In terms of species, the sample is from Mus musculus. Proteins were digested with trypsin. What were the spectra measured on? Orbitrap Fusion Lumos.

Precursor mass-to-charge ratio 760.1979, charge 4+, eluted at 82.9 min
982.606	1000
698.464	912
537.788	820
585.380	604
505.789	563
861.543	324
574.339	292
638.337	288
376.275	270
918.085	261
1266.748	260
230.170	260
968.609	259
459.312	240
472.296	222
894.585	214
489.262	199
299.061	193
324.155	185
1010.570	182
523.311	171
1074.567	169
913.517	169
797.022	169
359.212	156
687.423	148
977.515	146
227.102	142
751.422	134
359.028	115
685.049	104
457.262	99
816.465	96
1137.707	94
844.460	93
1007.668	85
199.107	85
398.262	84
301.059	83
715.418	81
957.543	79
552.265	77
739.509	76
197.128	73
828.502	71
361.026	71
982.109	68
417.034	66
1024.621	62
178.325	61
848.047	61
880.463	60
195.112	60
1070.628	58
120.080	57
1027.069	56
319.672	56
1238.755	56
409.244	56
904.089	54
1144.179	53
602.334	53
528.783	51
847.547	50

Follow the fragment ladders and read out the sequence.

Precursor: m/z 760.1979; charge: 4+; neutral mass: 3036.762 Da.

The y series goes from the C-terminus, and its starting value is water plus a proton (19.018):
y1 376.275: +357.257 = K(+229.16)
y2 523.311: +147.036 = M(+15.99)
y3 638.337: +115.026 = D
y4 751.422: +113.085 = L/I
y5 880.463: +129.041 = E
y6 977.515: +97.052 = P
y7 1074.567: +97.052 = P
From the last y ion to the intact peptide (MH+): 1963.20 = a gap of unknown composition

b ladder as read from the N-terminus, with a proton (1.007) as the base:
b1 359.212: +358.205 = E with the terminal +229.16
b2 472.296: +113.084 = L/I
b3 585.380: +113.084 = L/I
b4 698.464: +113.084 = L/I
b6 894.585: +196.121 = a gap, perhaps P + V
b7 1007.668: +113.083 = L/I

Joining the ladders at b 1007.668 and y 1074.567: 956.54 = a gap of unknown composition

From these steps alone: [TMT6plex]-ELLL[196.121 Da]L[956.54 Da]PPELDM[Oxidation]K[TMT6plex]. Each L may be isoleucine.

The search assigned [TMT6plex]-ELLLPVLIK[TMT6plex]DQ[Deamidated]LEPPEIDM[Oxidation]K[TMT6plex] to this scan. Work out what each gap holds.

- PV: calculated 196.121, observed 196.121
- IK[TMT6plex]DQ[Deamidated]LE: calculated 956.538, observed 956.54
The peptide's calculated mass is 3036.764 Da.

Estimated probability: 0.98
Interpreted peaks:
internal-PP	195.112
internal-PV	197.128
internal-EP-CO	199.107
internal-EP	227.102
intact tag	230.170
y3^2	319.672
internal-EPP	324.155
b1	359.212
y1	376.275
y6-CH4SO^2	457.262
y2-CH4SO	459.312
b2	472.296
y6^2	489.262
y7-CH4SO^2	505.789
y2	523.311
y7-H2O^2	528.783
y7^2	537.788
internal-PPEID	552.265
y3-CH4SO	574.339
b3	585.380
internal-K[TMT6plex]DQ[Deamidated]	602.334
y3	638.337
y4-CH4SO	687.423
b4	698.464
internal-IK[TMT6plex]DQ[Deamidated]	715.418
b9^2	739.509
y4	751.422
b10^2	797.022
y5-CH4SO	816.465
b11^2	861.543
y5	880.463
b6	894.585
y6-CH4SO	913.517
b12^2	918.085
y6	977.515
b13^2	982.606
b7	1007.668
y7-CH4SO	1010.570
y7	1074.567
b16^2	1144.179